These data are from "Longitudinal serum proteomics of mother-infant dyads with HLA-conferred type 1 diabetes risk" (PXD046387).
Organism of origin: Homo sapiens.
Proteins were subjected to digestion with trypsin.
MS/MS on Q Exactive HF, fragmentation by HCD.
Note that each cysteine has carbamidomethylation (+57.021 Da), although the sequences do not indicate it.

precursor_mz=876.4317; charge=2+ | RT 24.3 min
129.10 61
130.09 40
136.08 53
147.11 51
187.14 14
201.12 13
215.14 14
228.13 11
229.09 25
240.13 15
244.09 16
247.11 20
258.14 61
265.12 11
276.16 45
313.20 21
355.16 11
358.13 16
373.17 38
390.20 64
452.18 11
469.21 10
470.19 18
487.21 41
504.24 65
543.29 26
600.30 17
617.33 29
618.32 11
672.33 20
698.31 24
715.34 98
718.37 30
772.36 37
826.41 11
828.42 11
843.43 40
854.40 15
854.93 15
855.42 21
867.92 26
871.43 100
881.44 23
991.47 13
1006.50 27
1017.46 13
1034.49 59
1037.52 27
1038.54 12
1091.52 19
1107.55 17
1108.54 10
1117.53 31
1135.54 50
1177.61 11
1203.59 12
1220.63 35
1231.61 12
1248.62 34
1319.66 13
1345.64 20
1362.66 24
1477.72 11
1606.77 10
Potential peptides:
1. (+43.01)-LRTEGDGVYTLNNEK (fairly confident)
Chemical formula: C73H118N22O28
Share of listed intensity explained: 82%
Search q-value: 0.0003
Organism: Homo sapiens
Neutral mass: 1750.849 Da
Order not shown by the fragments: L1-R2, T3-E4
Peak assignments:
  129.10 a1
  130.09 y1-NH3
  136.08 immonium Y
  147.11 y1
  187.14 internal TL-CO
  215.14 internal TL
  228.13 internal LN
  229.09 internal NN
  244.09 internal NE
  247.11 internal YT-H2O
  258.14 y2-H2O
  265.12 internal YT
  276.16 y2
  313.20 b2
  373.17 y3-NH3
  390.20 y3
  487.21 y4-NH3
  504.24 y4
  543.29 b4
  600.30 b5
  617.33 y5
  698.31 b6-NH3
  715.34 b6
  718.37 y6
  772.36 b7
  843.43 a8
  854.40 b8-NH3
  867.92 precursor-NH3^2+
  871.43 b8
  881.44 y7
  1006.50 a9
  1017.46 b9-NH3
  1034.49 b9
  1037.52 y9
  1117.53 b10-H2O
  1135.54 b10
  1220.63 a11
  1231.61 b11-NH3
  1248.62 b11
  1345.64 b12-NH3
  1362.66 b12